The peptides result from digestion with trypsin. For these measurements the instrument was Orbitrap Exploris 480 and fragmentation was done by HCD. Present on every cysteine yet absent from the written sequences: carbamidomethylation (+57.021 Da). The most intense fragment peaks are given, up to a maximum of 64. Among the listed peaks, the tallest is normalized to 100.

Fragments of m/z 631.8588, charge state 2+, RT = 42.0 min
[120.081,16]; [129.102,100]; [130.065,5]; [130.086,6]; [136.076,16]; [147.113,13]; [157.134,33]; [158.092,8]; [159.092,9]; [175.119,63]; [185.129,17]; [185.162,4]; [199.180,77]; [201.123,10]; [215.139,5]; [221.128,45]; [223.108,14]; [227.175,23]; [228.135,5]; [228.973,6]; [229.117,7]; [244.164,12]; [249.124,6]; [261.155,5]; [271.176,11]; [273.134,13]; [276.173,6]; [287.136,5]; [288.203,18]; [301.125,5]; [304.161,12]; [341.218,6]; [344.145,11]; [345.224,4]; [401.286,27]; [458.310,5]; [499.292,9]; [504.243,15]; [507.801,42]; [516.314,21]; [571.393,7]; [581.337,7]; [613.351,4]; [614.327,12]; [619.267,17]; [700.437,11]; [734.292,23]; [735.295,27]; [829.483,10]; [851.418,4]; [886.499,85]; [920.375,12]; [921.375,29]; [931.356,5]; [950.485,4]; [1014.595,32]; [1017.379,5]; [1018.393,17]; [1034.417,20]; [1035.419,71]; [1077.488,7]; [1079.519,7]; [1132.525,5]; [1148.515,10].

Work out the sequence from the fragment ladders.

Converting the precursor at m/z 631.8588 (2+) to neutral mass gives 1261.703 Da.

y fragments, read from the C-terminus, starting with one water and one proton (19.018):
y1 175.119: +156.101 = R
y2 288.203: +113.084 = L/I
y3 345.224: +57.021 = G
y4 458.310: +113.086 = L/I
y5 571.393: +113.083 = L/I
y6 700.437: +129.044 = E
y7 829.483: +129.046 = E
y8 886.499: +57.016 = G
y9 1014.595: +128.096 = K
From the last y ion to the whole peptide (MH+): 248.12 = possibly F + T

These singly charged ions give only part of the sequence: <248.12>KGEELLGLR. Each L may be isoleucine.

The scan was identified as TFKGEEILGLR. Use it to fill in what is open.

The gap of 248.12 is TF, calculated 248.116.
Calculated mass 1261.703 Da; observed 1261.703 Da.

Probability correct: 0.99
Ion assignments: y_8 = 886.499, y_1 = 175.119, a_2 = 221.128, y_9²⁺ = 507.801, y_9 = 1014.595, y_2 = 288.203, Imm-F = 120.081, y_6 = 700.437, y_2-NH3 = 271.176, y_7 = 829.483, y_9-NH3²⁺ = 499.292, y_1-NH3 = 158.092, y_5 = 571.393, y_10²⁺ = 581.337, b_2 = 249.124, y_4 = 458.310, y_3 = 345.224